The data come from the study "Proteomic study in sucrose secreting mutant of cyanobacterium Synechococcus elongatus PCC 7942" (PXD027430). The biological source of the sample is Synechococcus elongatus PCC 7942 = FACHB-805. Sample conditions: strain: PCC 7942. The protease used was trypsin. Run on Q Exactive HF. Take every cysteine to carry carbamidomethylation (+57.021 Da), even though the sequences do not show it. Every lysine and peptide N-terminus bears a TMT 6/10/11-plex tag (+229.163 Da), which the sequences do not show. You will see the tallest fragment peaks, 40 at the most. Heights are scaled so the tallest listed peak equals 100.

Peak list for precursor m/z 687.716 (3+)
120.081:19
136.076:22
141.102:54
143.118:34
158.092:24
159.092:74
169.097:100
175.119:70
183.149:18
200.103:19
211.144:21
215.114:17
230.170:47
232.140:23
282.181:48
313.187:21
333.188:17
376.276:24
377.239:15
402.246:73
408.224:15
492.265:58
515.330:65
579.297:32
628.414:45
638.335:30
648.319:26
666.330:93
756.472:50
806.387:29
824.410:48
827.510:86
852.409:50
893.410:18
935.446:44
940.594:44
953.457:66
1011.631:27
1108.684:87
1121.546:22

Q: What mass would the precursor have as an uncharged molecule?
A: Multiplying (m/z − 1.00728) by 3 gives a neutral mass of 2060.126 Da.

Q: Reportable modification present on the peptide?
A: No modifications to list.

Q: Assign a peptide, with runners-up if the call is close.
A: FDSSWTPALAQLLGLGR
Conf.: 99%
Close rivals: n/a

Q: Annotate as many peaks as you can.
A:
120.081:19 imm(F)
136.076:22 ?
141.102:54 internal PA-CO
143.118:34 ?
158.092:24 y1-NH3
159.092:74 imm(W)
169.097:100 internal PA
175.119:70 y1
183.149:18 ?
200.103:19 internal AQ
211.144:21 ?
215.114:17 y2-NH3
230.170:47 whole tag
232.140:23 y2
282.181:48 internal PAL
313.187:21 internal LAQ
333.188:17 ?
376.276:24 ?
377.239:15 b1
402.246:73 y4
408.224:15 ?
492.265:58 b2
515.330:65 y5
579.297:32 b3
628.414:45 y6
638.335:30 a4
648.319:26 b4-H2O
666.330:93 b4
756.472:50 y7
806.387:29 ?
824.410:48 a5
827.510:86 y8
852.409:50 b5
893.410:18 ?
935.446:44 b6-H2O
940.594:44 y9
953.457:66 b6
1011.631:27 y10
1108.684:87 y11
1121.546:22 b8

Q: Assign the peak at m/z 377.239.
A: m/z 377.239 is identified as b1, representing the first residue (F), charge 1+.